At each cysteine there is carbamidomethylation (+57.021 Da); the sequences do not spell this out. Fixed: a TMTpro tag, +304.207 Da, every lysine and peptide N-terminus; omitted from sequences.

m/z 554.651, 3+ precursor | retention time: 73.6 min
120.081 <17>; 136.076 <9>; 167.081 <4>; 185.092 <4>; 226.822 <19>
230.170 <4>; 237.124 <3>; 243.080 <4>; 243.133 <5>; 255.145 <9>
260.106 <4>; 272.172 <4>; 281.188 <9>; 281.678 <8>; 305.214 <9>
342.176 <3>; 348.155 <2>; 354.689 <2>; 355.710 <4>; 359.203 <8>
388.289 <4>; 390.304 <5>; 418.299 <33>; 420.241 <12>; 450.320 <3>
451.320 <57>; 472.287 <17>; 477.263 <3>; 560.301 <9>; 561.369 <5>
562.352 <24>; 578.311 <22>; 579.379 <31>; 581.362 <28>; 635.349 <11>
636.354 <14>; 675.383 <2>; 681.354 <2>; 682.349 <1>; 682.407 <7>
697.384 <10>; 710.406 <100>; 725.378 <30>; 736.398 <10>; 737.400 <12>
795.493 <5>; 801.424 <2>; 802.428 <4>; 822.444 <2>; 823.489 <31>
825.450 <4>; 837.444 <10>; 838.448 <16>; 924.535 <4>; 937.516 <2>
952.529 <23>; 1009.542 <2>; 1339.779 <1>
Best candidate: LYELEMQK, secure
Mods: only the fixed ones
Theoretical neutral mass: 1660.9355 Da
Share of listed intensity explained: 57%
Residues the ladder does not order: none
Labelled peaks:
120.081 <17> ?; 136.076 <9> immonium Y; 167.081 <4> ?; 185.092 <4> ?; 226.822 <19> ?
230.170 <4> ?; 237.124 <3> ?; 243.080 <4> ?; 243.133 <5> internal EL; 255.145 <9> ?
260.106 <4> internal MQ; 272.172 <4> ?; 281.188 <9> ?; 281.678 <8> y2-NH3(2+); 305.214 <9> cleaved tag
342.176 <3> ?; 348.155 <2> ?; 354.689 <2> ?; 355.710 <4> y3(2+); 359.203 <8> ?
388.289 <4> ?; 390.304 <5> a1; 418.299 <33> b1; 420.241 <12> ?; 450.320 <3> ?
451.320 <57> y1; 472.287 <17> ?; 477.263 <3> ?; 560.301 <9> ?; 561.369 <5> y2-H2O
562.352 <24> y2-NH3; 578.311 <22> ?; 579.379 <31> y2; 581.362 <28> b2; 635.349 <11> ?
636.354 <14> ?; 675.383 <2> ?; 681.354 <2> ?; 682.349 <1> ?; 682.407 <7> a3
697.384 <10> ?; 710.406 <100> b3; 725.378 <30> ?; 736.398 <10> ?; 737.400 <12> ?
795.493 <5> a4; 801.424 <2> ?; 802.428 <4> ?; 822.444 <2> ?; 823.489 <31> b4
825.450 <4> ?; 837.444 <10> ?; 838.448 <16> ?; 924.535 <4> a5; 937.516 <2> ?
952.529 <23> b5; 1009.542 <2> ?; 1339.779 <1> ?

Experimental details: Digest: trypsin. The instrument was Orbitrap Fusion Lumos.